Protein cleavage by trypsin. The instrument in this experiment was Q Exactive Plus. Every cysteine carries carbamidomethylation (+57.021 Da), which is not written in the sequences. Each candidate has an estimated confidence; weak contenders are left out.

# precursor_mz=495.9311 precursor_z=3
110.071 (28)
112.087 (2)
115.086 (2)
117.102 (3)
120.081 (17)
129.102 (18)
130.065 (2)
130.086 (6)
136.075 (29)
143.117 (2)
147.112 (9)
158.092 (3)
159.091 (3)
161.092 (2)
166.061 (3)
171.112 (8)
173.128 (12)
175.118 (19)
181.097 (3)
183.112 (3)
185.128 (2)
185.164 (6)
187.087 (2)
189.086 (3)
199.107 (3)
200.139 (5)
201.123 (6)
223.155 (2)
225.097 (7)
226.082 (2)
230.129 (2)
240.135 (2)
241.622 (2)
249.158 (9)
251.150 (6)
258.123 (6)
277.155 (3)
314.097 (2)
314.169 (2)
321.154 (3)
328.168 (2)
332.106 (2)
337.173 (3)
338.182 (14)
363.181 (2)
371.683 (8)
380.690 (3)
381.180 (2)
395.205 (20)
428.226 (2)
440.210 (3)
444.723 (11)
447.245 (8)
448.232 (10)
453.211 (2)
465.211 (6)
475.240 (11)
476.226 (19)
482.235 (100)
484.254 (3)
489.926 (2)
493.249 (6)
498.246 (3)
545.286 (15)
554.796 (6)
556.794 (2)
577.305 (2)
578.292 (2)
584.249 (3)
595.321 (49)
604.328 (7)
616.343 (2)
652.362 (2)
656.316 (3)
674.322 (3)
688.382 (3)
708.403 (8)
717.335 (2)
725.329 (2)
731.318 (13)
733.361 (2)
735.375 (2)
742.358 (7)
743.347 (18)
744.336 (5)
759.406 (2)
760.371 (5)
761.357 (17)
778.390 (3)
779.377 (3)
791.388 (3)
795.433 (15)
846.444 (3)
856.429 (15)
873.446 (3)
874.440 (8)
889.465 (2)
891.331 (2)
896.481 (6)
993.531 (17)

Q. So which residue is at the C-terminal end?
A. R (arginine).

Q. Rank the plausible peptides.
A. QNIHPTSIISGYR - firm

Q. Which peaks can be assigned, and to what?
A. 110.071 imm. H | 112.087 imm. R-17 | 136.075 imm. Y | 158.092 y1-17 | 161.092 int TS-28 | 171.112 int PT-28 | 173.128 int SI-28 | 175.118 y1 | 181.097 int PT-18 | 183.112 int SI-18 | 189.086 int TS | 199.107 int PT | 201.123 int SI | 223.155 int IH-28 | 225.097 b2-18 | 226.082 b2-17 | 241.622 y4^2 | 251.150 int IH | 321.154 y2-17 | 337.173 b6-18^2 | 338.182 y2 | 380.690 b7-18^2 | 381.180 b7-17^2 | 395.205 y3 | 465.211 y4-17 | 475.240 b4-18 | 476.226 b4-17 | 482.235 y4 | 489.926 parent-18^3 | 493.249 b4 | 556.794 y10-18^2 | 577.305 y5-18 | 578.292 y5-17 | 595.321 y5 | 674.322 b6-17 | 708.403 y6 | 760.371 b7-18 | 761.357 b7-17 | 778.390 b7 | 795.433 y7 | 873.446 b8-18 | 874.440 b8-17 | 896.481 y8 | 993.531 y9